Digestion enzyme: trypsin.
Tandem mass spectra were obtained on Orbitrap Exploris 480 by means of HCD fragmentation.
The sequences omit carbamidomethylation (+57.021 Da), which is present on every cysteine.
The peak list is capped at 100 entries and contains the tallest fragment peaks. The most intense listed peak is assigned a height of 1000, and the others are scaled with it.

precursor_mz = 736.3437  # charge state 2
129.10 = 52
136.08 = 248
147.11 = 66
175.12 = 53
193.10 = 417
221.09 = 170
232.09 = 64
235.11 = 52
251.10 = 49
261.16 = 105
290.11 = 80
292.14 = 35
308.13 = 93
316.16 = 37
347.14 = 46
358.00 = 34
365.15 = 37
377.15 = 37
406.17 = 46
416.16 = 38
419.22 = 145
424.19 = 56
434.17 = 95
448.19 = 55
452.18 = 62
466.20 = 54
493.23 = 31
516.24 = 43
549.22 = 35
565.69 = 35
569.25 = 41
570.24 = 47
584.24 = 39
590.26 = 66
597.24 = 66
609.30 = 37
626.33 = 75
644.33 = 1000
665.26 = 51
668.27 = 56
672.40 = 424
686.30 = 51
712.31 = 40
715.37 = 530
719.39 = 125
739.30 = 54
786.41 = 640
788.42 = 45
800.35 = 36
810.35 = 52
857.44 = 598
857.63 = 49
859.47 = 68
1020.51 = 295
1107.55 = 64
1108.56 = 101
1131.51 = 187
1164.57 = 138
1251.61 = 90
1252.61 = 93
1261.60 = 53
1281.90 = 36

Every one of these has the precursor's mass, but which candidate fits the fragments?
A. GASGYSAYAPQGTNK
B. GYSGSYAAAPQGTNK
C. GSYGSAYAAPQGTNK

Option: B; peptide: GYSGSYAAAPQGTNK. In terms of matched b and y ions, the counts are 5 for A, 15 for B and 12 for C.

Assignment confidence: 99%
Peak assignments: 147.11 y1, 261.16 y2, 419.22 y4, 644.33 y6, 715.37 y7, 786.41 y8, 857.44 y9, 1020.51 y10, 1107.55 y11, 1164.57 y12, 1251.61 y13, 221.09 b2, 308.13 b3, 365.15 b4, 452.18 b5, 129.10 y1-H2O, 626.33 y6-H2O, 290.11 b3-H2O, 347.14 b4-H2O, 434.17 b5-H2O, 597.24 b6-H2O, 668.27 b7-H2O, 739.30 b8-H2O, 810.35 b9-H2O, 193.10 a2, 424.19 a5, 232.09 internal SGS, 235.11 internal YA, 251.10 internal YS, 136.08 immonium Y, 1252.61 y13 iso1